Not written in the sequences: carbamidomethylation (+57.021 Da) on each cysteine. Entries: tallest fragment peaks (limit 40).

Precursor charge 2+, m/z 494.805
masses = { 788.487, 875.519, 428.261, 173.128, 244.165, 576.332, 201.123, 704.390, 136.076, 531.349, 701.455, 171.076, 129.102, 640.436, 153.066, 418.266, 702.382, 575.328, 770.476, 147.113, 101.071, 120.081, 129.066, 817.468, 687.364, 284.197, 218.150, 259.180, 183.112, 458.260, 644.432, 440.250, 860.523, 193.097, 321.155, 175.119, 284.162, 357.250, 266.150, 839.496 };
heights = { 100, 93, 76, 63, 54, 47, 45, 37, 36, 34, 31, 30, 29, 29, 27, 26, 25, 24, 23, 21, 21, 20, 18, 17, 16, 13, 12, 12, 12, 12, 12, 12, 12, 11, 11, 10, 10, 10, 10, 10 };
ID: LSSGLLSIAK (confident)
Theoretical neutral mass: 987.5964 Da | Share of listed intensity explained: 49% | Cleavages seen: 8 of 9 | Neutral mass: 987.595 Da | Stretches of unproven order: S7-I8
Fragment annotation:
- y1 +K, 147.113
- y2 +A, 218.150
- y4 +SI, 418.266
- y5 +L, 531.349
- y6 +L, 644.432
- y7 +G, 701.455
- y8 +S, 788.487
- y9 +S, 875.519
- b2 +LS, 201.123
- b5 +SGL, 458.260
- y1-H2O, 129.102
- y8-H2O, 770.476
- b2-H2O, 183.112
- b5-H2O, 440.250
- a2, 173.128
- internal GLL, 284.197

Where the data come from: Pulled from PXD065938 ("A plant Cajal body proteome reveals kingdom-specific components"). Species of origin: Nicotiana benthamiana. Sample conditions: material: leaf nuclear fractions and isolated Cajal bodies; extract: fluorescence-activated sorted nuclei and particles, crosslink reversed; method: label-free, Orbitrap Exploris 480, top20 HCD; pooled peak list. The enzyme used for digestion was trypsin. Peaks come from MaxQuant's processed lists, in which most multiply charged fragments are given as 1+.